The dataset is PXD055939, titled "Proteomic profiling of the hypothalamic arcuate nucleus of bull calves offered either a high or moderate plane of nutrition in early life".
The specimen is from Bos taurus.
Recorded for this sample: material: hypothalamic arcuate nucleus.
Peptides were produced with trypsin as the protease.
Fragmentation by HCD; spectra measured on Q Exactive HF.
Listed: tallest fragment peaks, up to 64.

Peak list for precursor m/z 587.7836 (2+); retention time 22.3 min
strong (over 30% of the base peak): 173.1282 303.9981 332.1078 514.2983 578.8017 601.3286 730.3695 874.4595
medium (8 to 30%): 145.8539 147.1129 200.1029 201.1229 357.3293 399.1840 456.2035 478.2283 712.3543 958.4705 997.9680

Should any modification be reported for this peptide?
None to report.

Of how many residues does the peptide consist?
Its length is 11 residues.

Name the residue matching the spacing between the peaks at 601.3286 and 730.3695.
The residue mass of glutamate (E) is 129.0426, which matches the gap of 129.0409.

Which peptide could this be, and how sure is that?
ESDLESPAAQK
ID confidence: confident, 99%

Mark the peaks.
147.11 -> y1, 200.10 -> int. AQ, 332.11 -> b3, 514.30 -> y5, 601.33 -> y6, 712.35 -> y7-H2O, 730.37 -> y7, 958.47 -> y9

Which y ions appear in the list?
y1, y5, y6, y7 and y9.

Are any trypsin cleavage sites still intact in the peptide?
Zero.